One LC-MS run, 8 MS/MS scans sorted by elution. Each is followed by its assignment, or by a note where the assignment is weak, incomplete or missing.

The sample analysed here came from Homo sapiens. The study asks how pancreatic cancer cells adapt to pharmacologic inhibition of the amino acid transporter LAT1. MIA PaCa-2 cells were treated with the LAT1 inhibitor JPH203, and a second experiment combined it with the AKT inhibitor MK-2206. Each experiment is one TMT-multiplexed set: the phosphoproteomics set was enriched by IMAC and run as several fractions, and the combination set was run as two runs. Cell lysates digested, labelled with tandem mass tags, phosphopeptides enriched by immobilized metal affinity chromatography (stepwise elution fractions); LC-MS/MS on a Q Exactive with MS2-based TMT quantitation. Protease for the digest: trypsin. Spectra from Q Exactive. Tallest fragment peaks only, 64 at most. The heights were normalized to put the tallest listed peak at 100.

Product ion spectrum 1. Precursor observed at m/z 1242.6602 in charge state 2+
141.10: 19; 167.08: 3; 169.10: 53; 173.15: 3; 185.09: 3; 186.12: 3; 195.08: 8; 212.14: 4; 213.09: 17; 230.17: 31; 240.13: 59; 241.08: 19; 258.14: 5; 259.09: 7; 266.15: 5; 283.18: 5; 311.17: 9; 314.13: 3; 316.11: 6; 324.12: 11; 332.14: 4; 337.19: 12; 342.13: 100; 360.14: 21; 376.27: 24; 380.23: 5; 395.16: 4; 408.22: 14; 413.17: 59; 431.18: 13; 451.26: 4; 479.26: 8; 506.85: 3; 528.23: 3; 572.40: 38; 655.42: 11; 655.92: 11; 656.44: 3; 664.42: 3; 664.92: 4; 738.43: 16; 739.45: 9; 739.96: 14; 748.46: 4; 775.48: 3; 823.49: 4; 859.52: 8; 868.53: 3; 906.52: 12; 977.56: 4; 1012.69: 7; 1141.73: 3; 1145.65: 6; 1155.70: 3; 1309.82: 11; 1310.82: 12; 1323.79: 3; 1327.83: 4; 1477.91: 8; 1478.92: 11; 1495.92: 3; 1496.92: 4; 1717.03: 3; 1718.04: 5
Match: [Acetyl]-SETAPAAPAAPAPAEK[TMT6plex]T[Phospho]PVK[TMT6plex] [0.99]
Theoretical neutral mass: 2483.3079 Da
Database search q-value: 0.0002
Residues whose order the peaks leave open: S1-E2, A6-T17, P18-V19
Marked peaks: [(376.27, "y1"), (572.40, "y3"), (259.09, "b2"), (360.14, "b3"), (431.18, "b4"), (528.23, "b5"), (1012.69, "y5-H3PO4"), (1141.73, "y6-H3PO4"), (1309.82, "y8-H3PO4"), (1477.91, "y10-H3PO4"), (739.45, "y10-H3PO4++"), (1717.03, "y13-H3PO4"), (241.08, "b2-H2O"), (342.13, "b3-H2O"), (413.17, "b4-H2O"), (332.14, "a3"), (141.10, "int AP-CO"), (169.10, "int AP"), (240.13, "int APA"), (266.15, "int PAP"), (311.17, "int APAA"), (337.19, "int PAAP"), (408.22, "int PAAPA"), (479.26, "int PAAPAA"), (823.49, "int PAPAEK[TMT6plex]"), (230.17, "tag ion"), (739.96, "y10-H3PO4++ isotope"), (1310.82, "y8-H3PO4 isotope"), (1478.92, "y10-H3PO4 isotope"), (1718.04, "y13-H3PO4 isotope")]

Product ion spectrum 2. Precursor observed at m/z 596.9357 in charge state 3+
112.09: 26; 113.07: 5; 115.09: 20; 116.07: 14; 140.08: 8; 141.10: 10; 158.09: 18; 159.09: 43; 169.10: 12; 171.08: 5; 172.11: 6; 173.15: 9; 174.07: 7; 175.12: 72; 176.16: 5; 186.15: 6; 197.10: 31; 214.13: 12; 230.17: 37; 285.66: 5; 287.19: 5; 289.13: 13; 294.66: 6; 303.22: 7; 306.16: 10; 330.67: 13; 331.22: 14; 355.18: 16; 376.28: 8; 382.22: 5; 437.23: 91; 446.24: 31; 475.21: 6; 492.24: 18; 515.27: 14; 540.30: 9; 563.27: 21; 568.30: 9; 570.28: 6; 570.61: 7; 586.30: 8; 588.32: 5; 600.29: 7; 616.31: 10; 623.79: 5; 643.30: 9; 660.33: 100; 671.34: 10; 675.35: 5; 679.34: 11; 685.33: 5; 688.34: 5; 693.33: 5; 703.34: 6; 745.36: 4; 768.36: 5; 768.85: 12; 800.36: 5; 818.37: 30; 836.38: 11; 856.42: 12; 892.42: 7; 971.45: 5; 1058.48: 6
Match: [TMT6plex]-TDS[Phospho]TSDGRPAWMR [0.90]; alternatively [TMT6plex]-TDST[Phospho]SDGRPAWMR [0.05]
Too few site-determining ions to place the modification firmly.
Theoretical neutral mass: 1787.7865 Da
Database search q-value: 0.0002
Residues whose order the peaks leave open: S3-D6, G7-R8
Marked peaks, assuming the first: [(175.12, "y1"), (306.16, "y2"), (492.24, "y3"), (563.27, "y4"), (660.33, "y5"), (330.67, "y5++"), (437.23, "y7++"), (331.22, "b1"), (446.24, "b2"), (158.09, "y1-NH3"), (289.13, "y2-NH3"), (475.21, "y3-NH3"), (643.30, "y5-NH3"), (856.42, "y7-NH3"), (971.45, "y8-NH3"), (1058.48, "y9-NH3"), (515.27, "b3-H3PO4"), (616.31, "b4-H3PO4"), (703.34, "b5-H3PO4"), (818.37, "b6-H3PO4"), (600.29, "b10-H3PO4++"), (693.33, "b11-H3PO4++"), (303.22, "a1"), (141.10, "int PA-CO"), (169.10, "int PA"), (214.13, "int GR"), (355.18, "int PAW"), (382.22, "int GRPA"), (112.09, "Imm-R-NH3"), (159.09, "Imm-W"), (230.17, "tag ion")]

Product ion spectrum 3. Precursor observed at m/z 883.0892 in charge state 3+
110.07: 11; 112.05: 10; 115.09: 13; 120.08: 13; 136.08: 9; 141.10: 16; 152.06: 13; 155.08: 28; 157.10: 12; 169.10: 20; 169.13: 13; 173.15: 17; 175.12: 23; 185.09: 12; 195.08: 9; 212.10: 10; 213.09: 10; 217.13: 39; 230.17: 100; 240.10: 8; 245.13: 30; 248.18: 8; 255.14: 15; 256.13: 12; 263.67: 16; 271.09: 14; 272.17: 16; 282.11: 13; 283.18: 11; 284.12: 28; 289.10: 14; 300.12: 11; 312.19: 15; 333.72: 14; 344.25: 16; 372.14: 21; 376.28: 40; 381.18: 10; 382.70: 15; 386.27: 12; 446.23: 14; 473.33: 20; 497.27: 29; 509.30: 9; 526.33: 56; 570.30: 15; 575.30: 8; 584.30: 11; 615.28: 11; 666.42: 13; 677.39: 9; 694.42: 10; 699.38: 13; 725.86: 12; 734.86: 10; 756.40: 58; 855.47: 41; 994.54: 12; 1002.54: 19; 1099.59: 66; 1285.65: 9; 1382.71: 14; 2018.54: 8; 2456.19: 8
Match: [TMT6plex]-RAS[Phospho]PAPSDSSPGEPFVGGPVSSPR [0.90]
Theoretical neutral mass: 2646.2642 Da
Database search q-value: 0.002
Residues whose order the peaks leave open: A2-S10, G12-E13, G18-V20
Marked peaks: [(175.12, "y1"), (272.17, "y2"), (446.23, "y4"), (699.38, "y7"), (756.40, "y8"), (855.47, "y9"), (1002.54, "y10"), (1099.59, "y11"), (1285.65, "y13"), (1382.71, "y14"), (386.27, "b1"), (255.14, "y2-NH3"), (526.33, "b3-H3PO4"), (263.67, "b3-H3PO4++"), (312.19, "b4-H3PO4++"), (694.42, "b5-H3PO4"), (497.27, "b8-H3PO4++"), (584.30, "b10-H3PO4++"), (725.86, "b13-H3PO4++"), (212.10, "int GGP"), (256.13, "int APS"), (282.11, "int PSD-H2O"), (284.12, "int PGE"), (300.12, "int PSD"), (381.18, "int PGEP"), (120.08, "Imm-F"), (230.17, "tag ion")]

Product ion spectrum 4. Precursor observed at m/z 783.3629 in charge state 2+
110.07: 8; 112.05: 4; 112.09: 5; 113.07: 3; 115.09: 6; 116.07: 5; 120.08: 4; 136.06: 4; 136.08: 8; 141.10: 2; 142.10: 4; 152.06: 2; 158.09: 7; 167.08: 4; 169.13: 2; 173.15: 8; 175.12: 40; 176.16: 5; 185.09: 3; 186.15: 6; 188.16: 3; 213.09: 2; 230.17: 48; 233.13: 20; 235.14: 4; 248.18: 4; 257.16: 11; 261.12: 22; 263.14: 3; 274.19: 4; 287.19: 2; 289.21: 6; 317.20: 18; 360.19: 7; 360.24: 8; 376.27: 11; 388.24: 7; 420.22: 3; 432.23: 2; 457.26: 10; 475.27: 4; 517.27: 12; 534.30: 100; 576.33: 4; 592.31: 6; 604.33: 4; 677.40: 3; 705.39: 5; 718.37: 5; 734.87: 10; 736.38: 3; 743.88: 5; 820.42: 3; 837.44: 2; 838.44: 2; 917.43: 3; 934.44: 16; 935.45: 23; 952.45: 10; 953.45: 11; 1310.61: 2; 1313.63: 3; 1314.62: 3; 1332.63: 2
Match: [TMT6plex]-SASFNT[Phospho]DPYVR [0.85]; alternatively [TMT6plex]-SAS[Phospho]FNTDPYVR [0.15]
Too few site-determining ions to place the modification firmly.
Theoretical neutral mass: 1564.7126 Da
Residues whose order the peaks leave open: F4-N5, T6-D7, P8-Y9
Marked peaks, assuming the first: [(175.12, "y1"), (274.19, "y2"), (534.30, "y4"), (317.20, "b1"), (388.24, "b2"), (475.27, "b3"), (736.38, "b5"), (158.09, "y1-NH3"), (257.16, "y2-NH3"), (420.22, "y3-NH3"), (517.27, "y4-NH3"), (457.26, "b3-H2O"), (604.33, "b4-H2O"), (718.37, "b5-H2O"), (934.44, "b7-H3PO4"), (289.21, "a1"), (360.24, "a2"), (185.09, "int DP-CO"), (213.09, "int DP"), (233.13, "int PY-CO"), (235.14, "int YV-CO"), (261.12, "int PY"), (263.14, "int YV"), (360.19, "int PYV"), (112.09, "Imm-R-NH3"), (120.08, "Imm-F"), (136.08, "Imm-Y"), (230.17, "tag ion")]

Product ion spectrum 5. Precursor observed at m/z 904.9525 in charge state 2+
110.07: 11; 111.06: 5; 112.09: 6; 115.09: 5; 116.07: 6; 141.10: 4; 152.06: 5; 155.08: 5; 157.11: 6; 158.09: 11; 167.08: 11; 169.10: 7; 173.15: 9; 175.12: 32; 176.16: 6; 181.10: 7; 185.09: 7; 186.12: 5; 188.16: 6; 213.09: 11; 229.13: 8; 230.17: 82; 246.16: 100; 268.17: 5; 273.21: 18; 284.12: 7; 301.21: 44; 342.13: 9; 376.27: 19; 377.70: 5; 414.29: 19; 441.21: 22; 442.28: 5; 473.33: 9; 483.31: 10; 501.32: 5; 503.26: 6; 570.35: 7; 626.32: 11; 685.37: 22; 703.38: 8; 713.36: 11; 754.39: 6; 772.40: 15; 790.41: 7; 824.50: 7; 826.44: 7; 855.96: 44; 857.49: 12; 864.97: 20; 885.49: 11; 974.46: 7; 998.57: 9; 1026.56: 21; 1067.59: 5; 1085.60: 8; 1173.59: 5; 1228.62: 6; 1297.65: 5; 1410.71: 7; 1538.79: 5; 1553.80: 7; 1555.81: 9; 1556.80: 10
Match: [TMT6plex]-ALSS[Phospho]DSILSPAPDAR [0.55]; alternatively [TMT6plex]-ALS[Phospho]SDSILSPAPDAR [0.35]; alternatively [TMT6plex]-ALSSDS[Phospho]ILSPAPDAR [0.05]
Too few site-determining ions to place the modification firmly.
Marked peaks, assuming the first: [(175.12, "y1"), (246.16, "y2"), (626.32, "y6"), (713.36, "y7"), (826.44, "y8"), (1026.56, "y10"), (301.21, "b1"), (414.29, "b2"), (501.32, "b3"), (157.11, "y1-H2O"), (158.09, "y1-NH3"), (229.13, "y2-NH3"), (441.21, "y4-NH3"), (1297.65, "y13-H3PO4"), (1410.71, "y14-H3PO4"), (483.31, "b3-H2O"), (570.35, "b4-H3PO4"), (685.37, "b5-H3PO4"), (772.40, "b6-H3PO4"), (885.49, "b7-H3PO4"), (998.57, "b8-H3PO4"), (1085.60, "b9-H3PO4"), (273.21, "a1"), (473.33, "a3"), (855.96, "p-H3PO4++"), (141.10, "int PA-CO"), (167.08, "int SP-H2O"), (169.10, "int PA"), (185.09, "int SP"), (213.09, "int PD"), (284.12, "int APD"), (112.09, "Imm-R-NH3"), (230.17, "tag ion")]

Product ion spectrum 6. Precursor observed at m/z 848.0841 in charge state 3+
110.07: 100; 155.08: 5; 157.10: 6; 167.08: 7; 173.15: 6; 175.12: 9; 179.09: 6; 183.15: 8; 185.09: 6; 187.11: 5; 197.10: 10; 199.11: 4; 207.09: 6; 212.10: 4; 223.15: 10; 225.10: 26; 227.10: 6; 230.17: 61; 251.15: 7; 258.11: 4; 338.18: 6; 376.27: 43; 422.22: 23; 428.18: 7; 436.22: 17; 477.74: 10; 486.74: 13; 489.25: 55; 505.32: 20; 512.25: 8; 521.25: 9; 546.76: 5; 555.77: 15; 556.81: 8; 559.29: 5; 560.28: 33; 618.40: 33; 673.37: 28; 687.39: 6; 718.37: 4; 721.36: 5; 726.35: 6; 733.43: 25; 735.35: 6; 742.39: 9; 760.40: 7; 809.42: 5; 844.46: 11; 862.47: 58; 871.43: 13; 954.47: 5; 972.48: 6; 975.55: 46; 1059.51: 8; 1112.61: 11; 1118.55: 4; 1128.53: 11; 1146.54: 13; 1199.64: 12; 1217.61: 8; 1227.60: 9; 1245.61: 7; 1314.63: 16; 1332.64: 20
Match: [TMT6plex]-GSDALS[Phospho]ETSSVSHIEDLEK[TMT6plex] [0.50]; alternatively [TMT6plex]-GSDALSET[Phospho]SSVSHIEDLEK[TMT6plex] [0.35]; alternatively [TMT6plex]-GSDALSETS[Phospho]SVSHIEDLEK[TMT6plex] [0.05]
Too few site-determining ions to place the modification firmly.
Marked peaks, assuming the first: [(376.27, "y1"), (505.32, "y2"), (618.40, "y3"), (733.43, "y4"), (862.47, "y5"), (975.55, "y6"), (1112.61, "y7"), (556.81, "y7++"), (1199.64, "y8"), (1128.53, "y18++"), (489.25, "b3"), (560.28, "b4"), (673.37, "b5"), (844.46, "y5-H2O"), (742.39, "b6-H3PO4"), (871.43, "b7-H3PO4"), (972.48, "b8-H3PO4"), (1059.51, "b9-H3PO4"), (1146.54, "b10-H3PO4"), (1245.61, "b11-H3PO4"), (1332.64, "b12-H3PO4"), (735.35, "b13-H3PO4++"), (187.11, "int SV"), (197.10, "int SH-CO"), (207.09, "int SH-H2O"), (223.15, "int HI-CO"), (225.10, "int SH"), (251.15, "int HI"), (338.18, "int SHI"), (110.07, "Imm-H"), (230.17, "tag ion")]

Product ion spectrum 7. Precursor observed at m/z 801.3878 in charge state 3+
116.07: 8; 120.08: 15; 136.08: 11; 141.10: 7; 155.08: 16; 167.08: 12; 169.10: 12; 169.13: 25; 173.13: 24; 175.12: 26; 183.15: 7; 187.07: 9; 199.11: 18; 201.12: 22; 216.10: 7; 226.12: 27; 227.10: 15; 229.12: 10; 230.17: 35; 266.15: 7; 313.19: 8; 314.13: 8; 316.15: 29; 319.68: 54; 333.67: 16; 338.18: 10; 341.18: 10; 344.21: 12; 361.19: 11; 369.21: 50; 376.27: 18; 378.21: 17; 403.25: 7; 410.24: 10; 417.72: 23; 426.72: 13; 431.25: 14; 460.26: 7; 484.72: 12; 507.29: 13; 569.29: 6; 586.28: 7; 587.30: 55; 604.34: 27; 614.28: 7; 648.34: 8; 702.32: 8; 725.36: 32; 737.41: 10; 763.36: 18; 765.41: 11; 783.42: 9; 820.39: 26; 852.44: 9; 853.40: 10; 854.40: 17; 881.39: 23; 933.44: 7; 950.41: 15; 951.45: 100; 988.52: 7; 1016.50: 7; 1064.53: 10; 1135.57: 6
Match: [TMT6plex]-NSSS[Phospho]PVSLDAALPESSNVYR [0.70]; alternatively [TMT6plex]-NSS[Phospho]SPVSLDAALPESSNVYR [0.30]
Too few site-determining ions to place the modification firmly.
Marked peaks, assuming the first: [(175.12, "y1"), (338.18, "y2"), (725.36, "y6"), (854.40, "y7"), (951.45, "y8"), (1064.53, "y9"), (1135.57, "y10"), (344.21, "b1"), (431.25, "b2"), (881.39, "b6"), (933.44, "y8-H2O"), (587.30, "b4-H3PO4"), (783.42, "b6-H3PO4"), (950.41, "b7-H2O"), (403.25, "a2"), (853.40, "a6"), (314.13, "int PES"), (316.15, "int SLD"), (614.28, "int PESSNV"), (136.08, "Imm-Y"), (230.17, "tag ion")]

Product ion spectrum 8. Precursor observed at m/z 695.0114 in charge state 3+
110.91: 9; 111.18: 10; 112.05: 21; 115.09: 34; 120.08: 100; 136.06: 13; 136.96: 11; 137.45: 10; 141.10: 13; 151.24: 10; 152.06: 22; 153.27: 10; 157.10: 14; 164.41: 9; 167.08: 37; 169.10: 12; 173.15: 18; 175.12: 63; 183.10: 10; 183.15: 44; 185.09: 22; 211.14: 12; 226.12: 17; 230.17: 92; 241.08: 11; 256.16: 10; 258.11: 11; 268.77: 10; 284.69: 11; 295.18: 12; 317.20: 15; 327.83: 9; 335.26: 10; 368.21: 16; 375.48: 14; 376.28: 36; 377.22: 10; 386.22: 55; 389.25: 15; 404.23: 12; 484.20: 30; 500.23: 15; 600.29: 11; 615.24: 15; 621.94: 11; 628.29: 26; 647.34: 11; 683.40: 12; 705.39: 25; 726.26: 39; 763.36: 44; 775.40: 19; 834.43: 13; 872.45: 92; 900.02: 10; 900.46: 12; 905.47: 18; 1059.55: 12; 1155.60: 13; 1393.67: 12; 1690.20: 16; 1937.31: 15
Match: [TMT6plex]-SS[Phospho]PLSFPSVPQEETLR [0.80]; alternatively [TMT6plex]-SSPLS[Phospho]FPSVPQEETLR [0.10]
Too few site-determining ions to place the modification firmly.
Marked peaks, assuming the first: [(175.12, "y1"), (389.25, "y3"), (647.34, "y5"), (775.40, "y6"), (872.45, "y7"), (1155.60, "y10"), (317.20, "b1"), (484.20, "b2"), (386.22, "b2-H3PO4"), (683.40, "b5-H3PO4"), (763.36, "b5-H2O"), (120.08, "Imm-F"), (230.17, "tag ion")]